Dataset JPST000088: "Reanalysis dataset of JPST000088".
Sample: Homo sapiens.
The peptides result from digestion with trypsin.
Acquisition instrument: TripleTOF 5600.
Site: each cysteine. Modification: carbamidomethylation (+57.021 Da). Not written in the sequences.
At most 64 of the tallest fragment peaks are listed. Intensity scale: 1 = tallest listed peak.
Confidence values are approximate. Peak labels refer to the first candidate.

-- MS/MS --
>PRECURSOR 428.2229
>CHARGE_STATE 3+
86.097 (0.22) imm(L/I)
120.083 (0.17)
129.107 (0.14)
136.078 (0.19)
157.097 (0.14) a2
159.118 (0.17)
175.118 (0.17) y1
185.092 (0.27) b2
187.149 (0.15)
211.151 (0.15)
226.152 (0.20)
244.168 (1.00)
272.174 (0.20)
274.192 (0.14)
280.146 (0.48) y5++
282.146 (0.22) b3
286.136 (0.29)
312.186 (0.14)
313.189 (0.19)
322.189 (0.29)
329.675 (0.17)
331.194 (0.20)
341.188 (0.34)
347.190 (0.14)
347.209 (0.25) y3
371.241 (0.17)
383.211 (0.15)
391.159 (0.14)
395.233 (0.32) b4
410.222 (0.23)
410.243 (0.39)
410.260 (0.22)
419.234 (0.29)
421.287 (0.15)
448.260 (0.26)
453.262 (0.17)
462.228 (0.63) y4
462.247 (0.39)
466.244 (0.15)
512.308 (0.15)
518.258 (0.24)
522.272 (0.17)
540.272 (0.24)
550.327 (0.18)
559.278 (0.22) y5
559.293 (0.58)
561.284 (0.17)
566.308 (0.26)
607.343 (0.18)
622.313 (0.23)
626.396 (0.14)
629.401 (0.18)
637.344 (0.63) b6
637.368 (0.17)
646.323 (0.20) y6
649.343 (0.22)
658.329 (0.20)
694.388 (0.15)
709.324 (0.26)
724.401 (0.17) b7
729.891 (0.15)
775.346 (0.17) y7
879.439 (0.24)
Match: SPPLLESPDATR
Conf.: 99%
Modified residues: none; Monoisotopic mass: 1281.6565 Da; Mass error: -7.5 ppm; Matched intensity: 27%; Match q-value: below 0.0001; Protein match: Sorting nexin-17 (SNX17, Q15036); Taxon: Homo sapiens; Stretches of unproven order: S1-P2, A10-T11